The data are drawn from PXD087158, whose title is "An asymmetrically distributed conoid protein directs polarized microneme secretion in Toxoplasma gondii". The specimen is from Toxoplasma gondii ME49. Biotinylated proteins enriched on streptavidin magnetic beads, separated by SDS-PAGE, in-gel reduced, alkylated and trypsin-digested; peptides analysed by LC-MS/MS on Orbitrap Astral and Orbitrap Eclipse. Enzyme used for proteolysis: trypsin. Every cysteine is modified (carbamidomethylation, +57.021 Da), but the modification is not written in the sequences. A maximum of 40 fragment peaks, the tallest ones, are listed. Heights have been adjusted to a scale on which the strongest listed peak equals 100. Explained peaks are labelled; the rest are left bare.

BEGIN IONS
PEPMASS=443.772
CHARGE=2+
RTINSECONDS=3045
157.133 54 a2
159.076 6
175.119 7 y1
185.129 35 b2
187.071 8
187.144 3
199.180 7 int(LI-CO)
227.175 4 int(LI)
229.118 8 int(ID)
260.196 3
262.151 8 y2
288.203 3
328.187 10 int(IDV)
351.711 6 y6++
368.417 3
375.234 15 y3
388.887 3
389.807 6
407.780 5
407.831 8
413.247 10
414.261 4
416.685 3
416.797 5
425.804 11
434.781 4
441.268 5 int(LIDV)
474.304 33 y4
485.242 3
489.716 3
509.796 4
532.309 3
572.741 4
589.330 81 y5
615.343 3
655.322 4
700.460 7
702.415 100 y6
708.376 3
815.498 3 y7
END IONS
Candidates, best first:
1. ALIDVLSR 99%
PTMs: none
Explained intensity: 76%
Cleavages seen: 7 of 7
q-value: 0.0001
Protein's organism: Toxoplasma gondii
Neutral mass: 885.529 Da
Order not shown by the fragments: none